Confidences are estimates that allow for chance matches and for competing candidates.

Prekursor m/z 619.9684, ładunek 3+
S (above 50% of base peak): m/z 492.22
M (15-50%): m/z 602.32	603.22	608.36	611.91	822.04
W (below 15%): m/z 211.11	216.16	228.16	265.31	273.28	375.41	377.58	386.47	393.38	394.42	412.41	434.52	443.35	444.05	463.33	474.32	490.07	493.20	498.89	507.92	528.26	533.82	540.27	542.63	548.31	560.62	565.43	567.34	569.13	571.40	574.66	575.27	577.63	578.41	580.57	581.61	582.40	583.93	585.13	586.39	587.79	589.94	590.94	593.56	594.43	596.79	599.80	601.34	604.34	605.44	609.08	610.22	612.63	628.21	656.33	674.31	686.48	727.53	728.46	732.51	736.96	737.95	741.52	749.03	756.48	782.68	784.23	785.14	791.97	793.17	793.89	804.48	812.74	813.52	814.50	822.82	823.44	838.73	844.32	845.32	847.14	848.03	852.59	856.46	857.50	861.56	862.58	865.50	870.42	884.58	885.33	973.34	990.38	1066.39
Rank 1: TNGITKNDEEKNHTEK (99%)
Modified residues: none
Molecular formula: C75H124N24O31
Error: -1.6 ppm
Explained intensity: 10%
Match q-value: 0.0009
Protein's organism: Bemisia tabaci
Precursor neutral mass: 1856.883 Da
Order not shown by the fragments: T1-N2, G3-I4, T5-D8, E10-E15
Assigned peaks: 507.92: y8 2+ | 736.96: y12 2+ | 822.04: y14 2+ | 856.46: b15 2+ | 885.33: y7

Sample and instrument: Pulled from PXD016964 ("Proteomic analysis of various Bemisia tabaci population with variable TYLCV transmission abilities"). Biological source: Bemisia tabaci. The digesting enzyme was trypsin. The instrument in this experiment was LTQ Orbitrap Velos. Expect fragment mass errors of up to 0.5 m/z.